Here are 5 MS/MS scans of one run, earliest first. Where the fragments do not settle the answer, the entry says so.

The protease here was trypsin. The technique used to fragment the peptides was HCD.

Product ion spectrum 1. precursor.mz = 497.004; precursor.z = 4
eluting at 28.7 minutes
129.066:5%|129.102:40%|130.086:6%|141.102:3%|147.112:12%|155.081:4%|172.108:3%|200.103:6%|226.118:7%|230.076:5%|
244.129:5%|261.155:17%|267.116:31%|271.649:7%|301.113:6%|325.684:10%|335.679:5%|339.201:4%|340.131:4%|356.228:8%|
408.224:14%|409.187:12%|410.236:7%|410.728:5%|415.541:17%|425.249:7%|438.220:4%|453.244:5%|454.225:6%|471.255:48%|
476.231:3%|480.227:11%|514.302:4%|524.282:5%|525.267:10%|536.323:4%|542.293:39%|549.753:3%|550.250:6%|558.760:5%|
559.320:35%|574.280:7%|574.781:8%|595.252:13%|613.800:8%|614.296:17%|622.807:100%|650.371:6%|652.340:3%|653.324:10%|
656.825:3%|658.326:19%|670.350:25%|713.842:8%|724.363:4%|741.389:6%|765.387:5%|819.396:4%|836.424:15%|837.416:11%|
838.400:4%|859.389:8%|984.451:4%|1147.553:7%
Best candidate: KLNDAQAPKDEDNNKPGK selected as M+3
Chance of being right: 0.80
Other candidates: KLNDAQAPKDEDNN(deam)KPGK selected as M+2 (confidence 0.05)
Matched peaks for the first candidate: {"y1-H2O": 129.102, "y1-NH3": 130.086, "y1": 147.112, "b5²⁺": 271.649, "int(NDA)": 301.113, "b6²⁺": 335.679, "b3-NH3": 339.201, "b3": 356.228, "int(QAPK)": 425.249, "y12³⁺": 438.220, "b4-H2O": 453.244, "b4-NH3": 454.225, "b4": 471.255, "b5-H2O": 524.282, "b5-NH3": 525.267, "b5": 542.293, "b6-H2O": 652.340, "b6-NH3": 653.324, "y12²⁺": 656.825, "b6": 670.350, "b7-NH3": 724.363, "b7": 741.389}

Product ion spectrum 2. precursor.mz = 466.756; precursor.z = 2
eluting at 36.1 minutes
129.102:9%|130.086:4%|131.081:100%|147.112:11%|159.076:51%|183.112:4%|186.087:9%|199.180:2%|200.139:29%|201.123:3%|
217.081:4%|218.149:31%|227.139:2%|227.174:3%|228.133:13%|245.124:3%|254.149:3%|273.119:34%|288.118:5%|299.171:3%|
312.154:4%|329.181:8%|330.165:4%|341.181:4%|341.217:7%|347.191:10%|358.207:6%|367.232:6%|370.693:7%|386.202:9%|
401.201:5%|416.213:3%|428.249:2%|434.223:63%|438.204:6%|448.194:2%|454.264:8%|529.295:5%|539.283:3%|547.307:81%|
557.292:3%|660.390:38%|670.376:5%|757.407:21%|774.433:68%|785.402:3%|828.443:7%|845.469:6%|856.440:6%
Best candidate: SANLLSEAK
Chance of being right: 0.99
Other candidates: none
Chemical formula: C39H69N11O15; Monoisotopic mass: 931.4975 Da; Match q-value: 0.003; Stretches of unproven order: none
Matched peaks: {"y1-H2O": 129.102, "y1-NH3": 130.086, "a2": 131.081, "y1": 147.112, "b2": 159.076, "int(AN)": 186.087, "int(LL-CO)": 199.180, "y2-H2O": 200.139, "y2-NH3": 201.123, "int(SE)": 217.081, "y2": 218.149, "int(LL)": 227.174, "int(NL)": 228.133, "a3": 245.124, "b3": 273.119, "int(SEA)": 288.118, "int(ANL)": 299.171, "y3-H2O": 329.181, "y3-NH3": 330.165, "int(NLL)": 341.217, "y3": 347.191, "a4": 358.207, "b4": 386.202, "int(LSEA)": 401.201, "y4-H2O": 416.213, "int(NLLS)": 428.249, "y4": 434.223, "y5-H2O": 529.295, "y5": 547.307, "y6": 660.390, "y7-NH3": 757.407, "y7": 774.433, "y8-NH3": 828.443, "y8": 845.469}

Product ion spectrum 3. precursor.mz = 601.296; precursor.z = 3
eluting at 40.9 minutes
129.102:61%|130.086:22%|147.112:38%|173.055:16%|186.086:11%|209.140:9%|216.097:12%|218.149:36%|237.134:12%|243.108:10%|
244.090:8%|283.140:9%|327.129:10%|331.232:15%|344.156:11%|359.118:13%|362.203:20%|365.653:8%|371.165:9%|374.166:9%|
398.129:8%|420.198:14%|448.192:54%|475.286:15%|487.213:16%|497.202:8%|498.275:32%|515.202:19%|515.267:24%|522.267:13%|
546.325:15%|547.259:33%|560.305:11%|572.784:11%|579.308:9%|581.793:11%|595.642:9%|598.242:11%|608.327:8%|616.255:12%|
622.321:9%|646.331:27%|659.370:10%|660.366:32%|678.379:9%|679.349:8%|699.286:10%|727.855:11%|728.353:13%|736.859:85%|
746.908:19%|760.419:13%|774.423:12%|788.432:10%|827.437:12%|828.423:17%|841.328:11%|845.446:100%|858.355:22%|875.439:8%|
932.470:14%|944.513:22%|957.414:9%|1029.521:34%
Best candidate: N(deam)GADGVTNQVGQNALNTK
Chance of being right: 0.98
Other candidates: none
Chemical formula: C72H120N24O30; Monoisotopic mass: 1800.8602 Da; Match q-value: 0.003; Stretches of unproven order: N1-G2, G5-T7, N8-Q9, G11-Q12, N16-T17
Matched peaks: {"y1-H2O": 129.102, "y1-NH3": 130.086, "y1": 147.112, "b2": 173.055, "a3": 216.097, "b3": 244.090, "int(TNQ)": 344.156, "b4": 359.118, "y3": 362.203, "int(GQNA)": 371.165, "b5-H2O": 398.129, "y4": 475.286, "b6-H2O": 497.202, "y5": 546.325, "b7-H2O": 598.242, "b7": 616.255, "y6": 660.366, "y8-H2O": 827.437, "y8-NH3": 828.423, "b9-NH3": 841.328, "y8": 845.446, "b9": 858.355, "y9": 944.513}

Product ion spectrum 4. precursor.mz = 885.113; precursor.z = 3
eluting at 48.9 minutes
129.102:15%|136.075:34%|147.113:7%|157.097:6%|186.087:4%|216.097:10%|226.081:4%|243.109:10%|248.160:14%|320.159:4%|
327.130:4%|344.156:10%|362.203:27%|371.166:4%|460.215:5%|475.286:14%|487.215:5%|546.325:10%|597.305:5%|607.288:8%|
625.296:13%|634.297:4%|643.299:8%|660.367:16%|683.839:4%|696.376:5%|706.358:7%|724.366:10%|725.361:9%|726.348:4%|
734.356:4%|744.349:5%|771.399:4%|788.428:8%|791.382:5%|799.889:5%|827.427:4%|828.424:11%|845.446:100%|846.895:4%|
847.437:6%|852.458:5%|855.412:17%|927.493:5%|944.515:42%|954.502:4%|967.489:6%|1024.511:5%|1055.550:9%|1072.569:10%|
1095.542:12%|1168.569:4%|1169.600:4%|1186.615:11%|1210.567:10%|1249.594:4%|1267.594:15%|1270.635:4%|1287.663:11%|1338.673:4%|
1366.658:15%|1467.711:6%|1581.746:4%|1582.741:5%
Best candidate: VGYGTFVKN(deam)GADGVTNQVGQNALNTK
Chance of being right: 0.98
Other candidates: none
Chemical formula: C114H181N33O40; Monoisotopic mass: 2652.3144 Da; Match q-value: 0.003; Stretches of unproven order: V1-G2, G4-F6
Matched peaks: {"a2": 129.102, "imm Y": 136.075, "y1": 147.113, "b2": 157.097, "int(GQ)": 186.087, "int(TN)": 216.097, "int(NQ)": 243.109, "y2": 248.160, "b3": 320.159, "int(TNQ)": 344.156, "y3": 362.203, "int(GQNA)": 371.166, "b5-H2O": 460.215, "y4": 475.286, "y5": 546.325, "a6": 597.305, "b6-H2O": 607.288, "b6": 625.296, "b13²⁺": 634.297, "y6": 660.367, "b14²⁺": 683.839, "b7-H2O": 706.358, "b7": 724.366, "b15-H2O²⁺": 725.361, "b15²⁺": 734.356, "y7-NH3": 771.399, "y7": 788.428, "b16²⁺": 791.382, "y8-H2O": 827.427, "y8-NH3": 828.424, "y8": 845.446, "b17-NH3²⁺": 846.895, "b8": 852.458, "b17²⁺": 855.412, "y9-NH3": 927.493, "y9": 944.515, "b9": 967.489, "b10": 1024.511, "y10-NH3": 1055.550, "y10": 1072.569, "b11": 1095.542, "y11-NH3": 1169.600, "y11": 1186.615, "b12": 1210.567, "b13-H2O": 1249.594, "b13": 1267.594, "y12-NH3": 1270.635, "y12": 1287.663, "a14": 1338.673, "b14": 1366.658, "b15": 1467.711, "b16": 1581.746, "b16 iso1": 1582.741}

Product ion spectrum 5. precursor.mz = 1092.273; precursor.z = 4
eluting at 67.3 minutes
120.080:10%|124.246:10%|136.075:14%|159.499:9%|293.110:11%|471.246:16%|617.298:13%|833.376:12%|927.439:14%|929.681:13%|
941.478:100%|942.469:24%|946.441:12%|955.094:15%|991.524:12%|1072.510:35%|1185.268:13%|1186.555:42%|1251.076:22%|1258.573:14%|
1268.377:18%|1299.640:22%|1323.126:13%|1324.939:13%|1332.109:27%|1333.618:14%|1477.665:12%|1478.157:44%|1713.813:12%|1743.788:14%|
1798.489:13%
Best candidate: LNDSQAPKADAQQNNFNKDQQSAFYEILNMPNLNEAQR selected as M+1
Chance of being right: 0.30
Other candidates: LN(deam)DSQAPKADAQQNNFNKDQQSAFYEILNMPNLNEAQR (confidence 0.05); LNDSQAPKADAQQN(deam)NFNKDQQSAFYEILNMPNLNEAQR (confidence 0.05)
Matched peaks for the first candidate: {"imm F": 120.080, "imm Y": 136.075, "int(YE)": 293.110, "y8²⁺": 471.246, "y5": 617.298, "y8": 941.478, "y9": 1072.510, "y10": 1186.555, "y11": 1299.640}